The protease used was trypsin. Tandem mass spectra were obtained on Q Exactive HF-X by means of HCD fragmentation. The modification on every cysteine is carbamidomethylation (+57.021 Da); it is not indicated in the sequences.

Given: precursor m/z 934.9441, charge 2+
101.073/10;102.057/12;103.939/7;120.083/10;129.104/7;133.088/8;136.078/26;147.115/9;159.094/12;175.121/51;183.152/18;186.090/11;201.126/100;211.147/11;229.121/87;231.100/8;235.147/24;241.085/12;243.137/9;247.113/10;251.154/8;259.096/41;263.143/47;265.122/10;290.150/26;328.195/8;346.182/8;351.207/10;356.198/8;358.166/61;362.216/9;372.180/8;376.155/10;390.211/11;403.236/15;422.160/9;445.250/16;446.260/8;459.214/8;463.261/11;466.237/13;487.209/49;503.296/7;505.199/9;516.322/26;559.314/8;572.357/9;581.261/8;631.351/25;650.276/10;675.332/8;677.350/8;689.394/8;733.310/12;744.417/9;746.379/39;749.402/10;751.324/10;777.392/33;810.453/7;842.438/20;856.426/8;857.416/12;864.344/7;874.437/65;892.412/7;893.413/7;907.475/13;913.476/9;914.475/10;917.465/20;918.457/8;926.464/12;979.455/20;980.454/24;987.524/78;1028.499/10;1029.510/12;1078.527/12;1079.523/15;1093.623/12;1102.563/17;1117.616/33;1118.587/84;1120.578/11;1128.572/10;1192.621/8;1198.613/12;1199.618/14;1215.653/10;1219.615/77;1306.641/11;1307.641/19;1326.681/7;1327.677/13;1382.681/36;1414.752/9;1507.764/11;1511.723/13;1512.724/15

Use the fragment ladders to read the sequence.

The precursor is at m/z 934.9441, its charge is 2+, and its neutral mass is 1867.874 Da.

y series, C-terminal end first, starting from the mass of water plus a proton (19.018):
y1 175.121: +156.103 = R
y2 290.150: +115.029 = D
y3 403.236: +113.086 = L/I
y4 516.322: +113.086 = L/I
y5 631.351: +115.029 = D
y6 746.379: +115.028 = D
y7 874.437: +128.058 = Q
y8 987.524: +113.087 = L/I
y10 1219.615: +232.091 = tentatively M + T, order unknown
y11 1382.681: +163.066 = Y
y12 1511.723: +129.042 = E
Subtract the last y ion from the whole peptide (MH+): 357.16 = an unassigned stretch

b ladder, starting at 1.007 for a proton, read from the N-terminus:
b2 229.121: +228.114 = tentatively D + L/I, or E + V, order unknown
b3 358.166: +129.045 = E
b4 487.209: +129.043 = E
b5 650.276: +163.067 = Y
b6 751.324: +101.048 = T

Joining the ladders at b 751.324 and y 987.524: 131.04 = M

Combined: [gap 228.114]EEYTMLQDDLLDR. These steps give only the mass of each gap. Mass does not tell L from I, so L stands for either.

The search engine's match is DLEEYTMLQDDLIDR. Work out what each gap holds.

DL weighs 228.111, for the gap of 228.114.
Peptide mass: 1867.851 Da (calculated).

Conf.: 99%
Ion assignments: 101.07 Q immonium, 102.06 E immonium, 136.08 Y immonium, 175.12 y1, 201.13 a2, 229.12 b2, 231.10 int. EE-CO, 241.09 int. EE-H2O, 243.14 int. LE, 247.11 int. YT-H2O, 259.10 int. EE, 265.12 int. YT, 290.15 y2, 346.18 int. TML, 358.17 b3, 372.18 int. LEE, 403.24 y3, 422.16 int. EEY, 459.21 a4, 487.21 b4, 516.32 y4, 631.35 y5, 650.28 b5, 733.31 b6-H2O, 746.38 y6, 751.32 b6, 856.43 y7-H2O, 857.42 y7-NH3, 874.44 y7, 987.52 y8, 1219.62 y10, 1382.68 y11, 1511.72 y12, 1512.72 y12 13C